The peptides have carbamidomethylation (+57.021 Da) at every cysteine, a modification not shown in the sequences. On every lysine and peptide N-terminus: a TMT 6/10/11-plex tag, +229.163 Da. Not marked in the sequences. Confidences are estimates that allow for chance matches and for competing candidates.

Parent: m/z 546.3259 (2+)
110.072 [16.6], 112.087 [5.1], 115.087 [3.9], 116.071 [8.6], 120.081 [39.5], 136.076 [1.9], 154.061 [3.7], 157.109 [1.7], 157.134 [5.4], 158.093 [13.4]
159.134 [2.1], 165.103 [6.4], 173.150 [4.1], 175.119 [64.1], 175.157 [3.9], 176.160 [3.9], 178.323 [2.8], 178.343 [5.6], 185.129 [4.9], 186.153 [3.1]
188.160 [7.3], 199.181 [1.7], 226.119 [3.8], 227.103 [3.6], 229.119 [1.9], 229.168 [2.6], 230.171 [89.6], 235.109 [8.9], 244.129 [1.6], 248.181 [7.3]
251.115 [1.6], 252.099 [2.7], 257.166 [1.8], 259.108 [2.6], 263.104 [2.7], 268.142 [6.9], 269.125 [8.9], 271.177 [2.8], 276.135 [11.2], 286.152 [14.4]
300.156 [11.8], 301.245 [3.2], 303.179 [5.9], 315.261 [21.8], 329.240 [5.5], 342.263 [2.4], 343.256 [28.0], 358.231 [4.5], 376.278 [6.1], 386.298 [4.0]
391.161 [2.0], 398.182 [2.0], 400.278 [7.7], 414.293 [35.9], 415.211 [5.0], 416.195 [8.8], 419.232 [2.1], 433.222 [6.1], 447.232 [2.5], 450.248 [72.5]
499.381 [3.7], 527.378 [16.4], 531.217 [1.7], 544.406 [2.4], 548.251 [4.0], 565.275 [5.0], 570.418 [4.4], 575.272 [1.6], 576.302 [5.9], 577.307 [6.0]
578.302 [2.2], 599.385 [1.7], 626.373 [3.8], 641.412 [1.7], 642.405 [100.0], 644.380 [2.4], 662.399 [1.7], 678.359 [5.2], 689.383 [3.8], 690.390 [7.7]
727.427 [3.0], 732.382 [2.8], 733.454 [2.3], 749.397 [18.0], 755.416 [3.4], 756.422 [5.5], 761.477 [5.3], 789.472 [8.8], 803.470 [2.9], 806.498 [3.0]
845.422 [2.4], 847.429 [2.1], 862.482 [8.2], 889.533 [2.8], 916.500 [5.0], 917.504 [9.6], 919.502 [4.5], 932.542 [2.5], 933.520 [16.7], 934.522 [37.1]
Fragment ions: 112.087 (imm(R-NH3)); 120.081 (imm(F)); 157.109 (y(1)-H2O); 157.134 (int. AL-CO); 158.093 (y(1)-NH3); 175.119 (y(1)); 185.129 (int. AL); 229.119 (int. LD); 230.171 (intact tag); 235.109 (int. DF-CO); 263.104 (int. DF); 276.135 (int. FQ); 286.152 (y(2)-NH3); 300.156 (int. ALD); 303.179 (y(2)); 315.261 (a(1)); 343.256 (b(1)); 386.298 (a(2)); 391.161 (int. DFQ); 414.293 (b(2)); 433.222 (y(3)-NH3); 450.248 (y(3)); 499.381 (a(3)); 527.378 (b(3)); 548.251 (y(4)-NH3); 565.275 (y(4)); 642.405 (b(4)); 678.359 (y(5)); 749.397 (y(6)); 761.477 (a(5)); 789.472 (b(5))
Sequence: IALDFQR (confident, 99%)
PTMs: only the fixed ones
Chemical formula: C47[13C]4H83N12[15N]O13
Mass error: +3.2 ppm
Intensity explained: 65%
Backbone bonds with an ion: 6 of 6
Protein: Galectin-3 (LGALS3, P17931)
Location: 145-151
Protein's organism: Homo sapiens
Neutral mass: 1090.637 Da
Residues the ladder does not order: none

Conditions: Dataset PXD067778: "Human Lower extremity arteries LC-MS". Organism: Homo sapiens. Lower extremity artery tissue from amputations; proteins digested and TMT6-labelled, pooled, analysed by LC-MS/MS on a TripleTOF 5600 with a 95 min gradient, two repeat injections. Conditions of this sample: material: lower extremity artery. Proteolytic enzyme: trypsin. Spectra from TripleTOF 5600, fragmentation method HCD.